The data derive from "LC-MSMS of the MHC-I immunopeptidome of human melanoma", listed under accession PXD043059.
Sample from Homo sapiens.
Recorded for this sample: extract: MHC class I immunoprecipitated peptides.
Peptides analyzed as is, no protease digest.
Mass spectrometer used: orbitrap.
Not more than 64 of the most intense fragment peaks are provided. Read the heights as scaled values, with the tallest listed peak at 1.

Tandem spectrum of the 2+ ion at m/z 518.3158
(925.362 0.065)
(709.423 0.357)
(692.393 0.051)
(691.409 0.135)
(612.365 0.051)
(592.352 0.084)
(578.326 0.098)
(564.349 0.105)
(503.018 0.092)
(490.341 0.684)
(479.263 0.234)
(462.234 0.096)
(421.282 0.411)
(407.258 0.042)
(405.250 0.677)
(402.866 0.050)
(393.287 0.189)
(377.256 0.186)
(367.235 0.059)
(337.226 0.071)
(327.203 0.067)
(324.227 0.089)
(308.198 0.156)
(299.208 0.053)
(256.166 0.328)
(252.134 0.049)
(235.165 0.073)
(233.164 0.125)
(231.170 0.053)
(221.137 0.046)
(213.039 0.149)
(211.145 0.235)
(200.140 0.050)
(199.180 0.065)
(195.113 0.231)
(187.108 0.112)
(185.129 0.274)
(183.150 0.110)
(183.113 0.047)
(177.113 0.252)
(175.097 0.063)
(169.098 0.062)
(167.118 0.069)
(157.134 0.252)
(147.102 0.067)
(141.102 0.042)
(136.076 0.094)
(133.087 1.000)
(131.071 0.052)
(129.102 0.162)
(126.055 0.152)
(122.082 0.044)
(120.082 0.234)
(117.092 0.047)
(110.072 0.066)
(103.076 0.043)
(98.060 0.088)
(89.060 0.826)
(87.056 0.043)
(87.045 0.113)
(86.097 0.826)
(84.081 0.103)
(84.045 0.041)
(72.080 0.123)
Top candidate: ALAAPPGINLV - confident, 99%
Formula: C48H82N12O13
Matched intensity: 28%
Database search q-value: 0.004
Protein: Retinoic acid receptor RXR-gamma (RXRG, P48443)
Location: 83-93
Organism: Homo sapiens
Precursor neutral mass: 1034.617 Da
Order not shown by the fragments: A1-L2, P6-G7, L10-V11
Explained peaks: y2 (231.170), y6 (612.365), y7 (709.423), b2 (185.129), b3 (256.166), b4 (327.203), b7 (578.326), b8 (691.409), y7-17 (692.393), b2-18 (167.118), a2 (157.134), a4 (299.208), internal-PPG (252.134), internal-PPGIN (479.263), immonium V (72.080), immonium L/I (86.097), immonium N (87.056)